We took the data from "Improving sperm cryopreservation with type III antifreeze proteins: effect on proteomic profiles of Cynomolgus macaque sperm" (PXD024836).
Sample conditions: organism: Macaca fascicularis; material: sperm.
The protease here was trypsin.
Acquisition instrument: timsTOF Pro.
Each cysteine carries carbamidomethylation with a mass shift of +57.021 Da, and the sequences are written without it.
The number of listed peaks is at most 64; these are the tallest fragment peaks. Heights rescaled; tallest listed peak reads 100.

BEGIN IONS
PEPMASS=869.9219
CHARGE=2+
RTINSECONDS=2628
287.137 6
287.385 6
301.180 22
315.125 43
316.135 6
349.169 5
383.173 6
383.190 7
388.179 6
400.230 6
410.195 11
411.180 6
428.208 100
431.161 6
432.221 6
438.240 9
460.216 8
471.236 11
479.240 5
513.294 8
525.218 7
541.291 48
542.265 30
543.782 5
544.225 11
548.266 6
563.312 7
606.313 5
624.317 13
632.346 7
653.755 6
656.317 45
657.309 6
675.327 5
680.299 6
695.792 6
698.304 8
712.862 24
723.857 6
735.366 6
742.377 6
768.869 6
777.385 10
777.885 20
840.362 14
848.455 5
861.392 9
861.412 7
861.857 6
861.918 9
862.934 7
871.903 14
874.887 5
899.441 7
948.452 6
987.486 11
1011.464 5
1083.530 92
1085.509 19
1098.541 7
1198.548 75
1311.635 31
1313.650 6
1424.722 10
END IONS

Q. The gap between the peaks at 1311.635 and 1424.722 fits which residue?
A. The residue mass of leucine or isoleucine (L/I) is 113.084, which matches the gap of 113.087.

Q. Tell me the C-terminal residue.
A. Lysine [K].

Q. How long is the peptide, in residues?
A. 15 residues long.

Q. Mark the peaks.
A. y3 = 301.180, b3 = 315.125, b4-H2O = 410.195, b4-NH3 = 411.180, b4 = 428.208, y4 = 438.240, int PSFQ = 460.216, int ELID = 471.236, a5 = 513.294, b5 = 541.291, y9^2+ = 542.265, y5 = 624.317, b6 = 656.317, y12^2+ = 712.862, y13-NH3^2+ = 768.869, y13^2+ = 777.385, y13^2+ iso1 = 777.885, precursor-NH3^2+ = 861.412, precursor-NH3^2+ iso1 = 861.918, y7 = 899.441, y9 = 1083.530, y10 = 1198.548, y11 = 1311.635, y12 = 1424.722

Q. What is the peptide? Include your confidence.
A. {"NAELIDPSFQWHGPK": "secure"}

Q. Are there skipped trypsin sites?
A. No site was missed.

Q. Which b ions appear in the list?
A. b3, b4, b5 and b6.

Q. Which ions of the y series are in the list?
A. y3, y4, y5, y7, y9, y10, y11, y12 and y13.